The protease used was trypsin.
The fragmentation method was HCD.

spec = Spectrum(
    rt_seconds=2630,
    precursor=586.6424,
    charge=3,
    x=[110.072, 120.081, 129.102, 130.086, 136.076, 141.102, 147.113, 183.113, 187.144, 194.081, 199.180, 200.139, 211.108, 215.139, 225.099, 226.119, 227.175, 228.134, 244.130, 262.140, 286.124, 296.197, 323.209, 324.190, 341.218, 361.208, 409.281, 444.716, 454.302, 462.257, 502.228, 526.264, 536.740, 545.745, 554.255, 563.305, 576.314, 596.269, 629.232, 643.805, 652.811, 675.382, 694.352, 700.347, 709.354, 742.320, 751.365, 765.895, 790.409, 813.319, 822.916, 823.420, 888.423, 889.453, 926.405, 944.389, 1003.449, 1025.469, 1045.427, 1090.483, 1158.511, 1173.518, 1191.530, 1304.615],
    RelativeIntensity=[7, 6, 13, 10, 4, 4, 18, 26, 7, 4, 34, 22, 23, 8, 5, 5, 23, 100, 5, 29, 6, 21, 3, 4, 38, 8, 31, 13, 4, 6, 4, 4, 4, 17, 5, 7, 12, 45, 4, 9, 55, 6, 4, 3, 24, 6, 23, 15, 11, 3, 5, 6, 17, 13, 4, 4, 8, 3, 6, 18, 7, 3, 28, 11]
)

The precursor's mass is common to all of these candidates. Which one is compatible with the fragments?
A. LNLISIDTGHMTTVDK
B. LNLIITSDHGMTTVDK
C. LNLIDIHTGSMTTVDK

The answer is B.

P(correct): 99%
Fragment ions: y1 147.113, y2 262.140, y3 361.208, y4 462.257, y5 563.305, y7 751.365, y8 888.423, y8²⁺ 444.716, y9 1003.449, y9²⁺ 502.228, y10 1090.483, y10²⁺ 545.745, y11 1191.530, y11²⁺ 596.269, y12 1304.615, y12²⁺ 652.811, y13²⁺ 709.354, y14²⁺ 765.895, y15²⁺ 822.916, b2 228.134, b3 341.218, b4 454.302, y1-H2O 129.102, y1-NH3 130.086, y2-H2O 244.130, y10-H2O²⁺ 536.740, y11-H2O 1173.518, y12-H2O²⁺ 643.805, y13-H2O²⁺ 700.347, b2-NH3 211.108, b3-H2O 323.209, b3-NH3 324.190, a2 200.139, int(IT-CO) 187.144, int(LI-CO) 199.180, int(IT) 215.139, int(LI) 227.175, immonium H 110.072, y15²⁺ 13C 823.420